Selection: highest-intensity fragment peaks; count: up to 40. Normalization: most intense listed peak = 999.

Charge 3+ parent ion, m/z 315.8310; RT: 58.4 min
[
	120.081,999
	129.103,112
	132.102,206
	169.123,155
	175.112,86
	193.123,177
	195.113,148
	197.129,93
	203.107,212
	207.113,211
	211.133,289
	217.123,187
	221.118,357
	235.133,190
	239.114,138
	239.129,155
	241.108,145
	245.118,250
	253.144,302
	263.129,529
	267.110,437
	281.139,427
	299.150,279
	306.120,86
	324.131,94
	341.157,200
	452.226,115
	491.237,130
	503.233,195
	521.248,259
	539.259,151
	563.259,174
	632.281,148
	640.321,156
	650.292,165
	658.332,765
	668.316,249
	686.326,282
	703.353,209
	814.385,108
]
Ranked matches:
1. HEGKSFQL: very strong, 99%
Formula: C42H64N12O13 | Theoretical neutral mass: 944.4716 Da | Precursor mass error: -0.4 ppm | Intensity explained: 41% | Bonds covered: 6 of 7 | Source protein: Ras association domain-containing protein 4 (RASSF4, Q9H2L5) | Species: Homo sapiens
Annotation:
y(1) 132.102
b(2) 267.110
b(3) 324.131
b(4) 452.226
b(5) 539.259
b(6) 686.326
b(7) 814.385
b(3)-H2O 306.120
b(5)-H2O 521.248
b(6)-H2O 668.316
a(2) 239.114
a(6) 658.332
imm F 120.081

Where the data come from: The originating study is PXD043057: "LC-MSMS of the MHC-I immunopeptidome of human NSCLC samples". The sample was obtained from Homo sapiens. Sample details: material: lung tumor tissue; clinical group: non-small cell lung carcinoma; extract: MHC class I immunoprecipitation (W6/32), eluted peptides. No digest: the peptides were measured without adding a protease. Source instrument: orbitrap.